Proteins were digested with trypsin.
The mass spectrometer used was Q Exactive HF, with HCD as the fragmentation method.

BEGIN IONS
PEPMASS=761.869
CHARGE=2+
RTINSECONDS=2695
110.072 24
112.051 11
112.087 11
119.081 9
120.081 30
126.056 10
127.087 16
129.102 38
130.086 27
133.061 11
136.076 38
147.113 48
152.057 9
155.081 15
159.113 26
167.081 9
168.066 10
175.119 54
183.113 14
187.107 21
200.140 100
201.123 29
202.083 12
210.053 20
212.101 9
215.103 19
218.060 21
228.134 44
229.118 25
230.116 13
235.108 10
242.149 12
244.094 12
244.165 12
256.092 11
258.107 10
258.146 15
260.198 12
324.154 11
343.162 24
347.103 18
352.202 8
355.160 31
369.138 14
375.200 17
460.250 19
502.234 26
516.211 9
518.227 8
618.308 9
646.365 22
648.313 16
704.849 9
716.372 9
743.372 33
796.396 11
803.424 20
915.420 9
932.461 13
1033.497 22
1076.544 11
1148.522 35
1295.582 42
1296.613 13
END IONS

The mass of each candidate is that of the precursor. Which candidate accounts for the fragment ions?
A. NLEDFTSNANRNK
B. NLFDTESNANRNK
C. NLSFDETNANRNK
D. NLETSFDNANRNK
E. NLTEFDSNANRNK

(B)

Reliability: 99%
Annotated peaks: 200.14 [a2], 147.11 [y1], 228.13 [b2], 1295.58 [y11], 129.10 [y1-H2O], 1148.52 [y10], 120.08 [immonium F], 130.09 [y1-NH3], 1033.50 [y9], 803.42 [y7], 375.20 [b3], 648.31 [y11^2+], 932.46 [y8], 112.09 [immonium R-NH3], 915.42 [y8-NH3], 704.85 [y12^2+], 716.37 [y6]